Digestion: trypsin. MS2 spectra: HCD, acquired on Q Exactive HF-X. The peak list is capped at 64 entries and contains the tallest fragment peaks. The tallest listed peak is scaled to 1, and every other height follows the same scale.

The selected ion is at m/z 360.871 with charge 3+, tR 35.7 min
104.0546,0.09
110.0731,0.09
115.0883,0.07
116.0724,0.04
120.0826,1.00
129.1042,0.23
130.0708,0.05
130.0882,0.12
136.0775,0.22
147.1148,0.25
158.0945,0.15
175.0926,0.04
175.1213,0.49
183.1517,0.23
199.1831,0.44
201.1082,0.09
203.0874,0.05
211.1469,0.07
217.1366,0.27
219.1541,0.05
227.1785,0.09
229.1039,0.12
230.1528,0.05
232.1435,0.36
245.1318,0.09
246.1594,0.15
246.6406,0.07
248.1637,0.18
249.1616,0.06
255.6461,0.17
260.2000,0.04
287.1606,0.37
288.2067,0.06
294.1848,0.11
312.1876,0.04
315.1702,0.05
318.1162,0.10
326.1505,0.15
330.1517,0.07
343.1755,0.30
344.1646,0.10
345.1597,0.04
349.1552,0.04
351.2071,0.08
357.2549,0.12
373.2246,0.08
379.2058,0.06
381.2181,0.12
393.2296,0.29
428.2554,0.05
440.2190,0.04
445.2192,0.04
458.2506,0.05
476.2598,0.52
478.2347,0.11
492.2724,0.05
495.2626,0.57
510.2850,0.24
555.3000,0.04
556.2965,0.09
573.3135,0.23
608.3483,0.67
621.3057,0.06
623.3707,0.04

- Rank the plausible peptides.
  LKDAPYFAR
Reliability: 99%

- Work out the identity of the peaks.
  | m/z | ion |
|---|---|
| 120.0826 | Imm-F |
| 175.1213 | y1 |
| 393.2296 | y3 |
| 136.0775 | Imm-Y |
| 158.0945 | y1-NH3 |
| 246.1594 | y2 |
| 556.2965 | y4 |
| 315.1702 | internal KDA |
| 428.2554 | b4 |

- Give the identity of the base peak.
  Identity of m/z 120.0826: Imm-F - the immonium ion of phenylalanine.

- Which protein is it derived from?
  RNA polymerase recycling motor HelD (helD, A0AAW9JSN7, Carnobacterium maltaromaticum), residues 95 to 103.

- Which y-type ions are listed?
  y1, y2, y3 and y4.

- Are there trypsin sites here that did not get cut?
  Number missed: 1, directly after K2.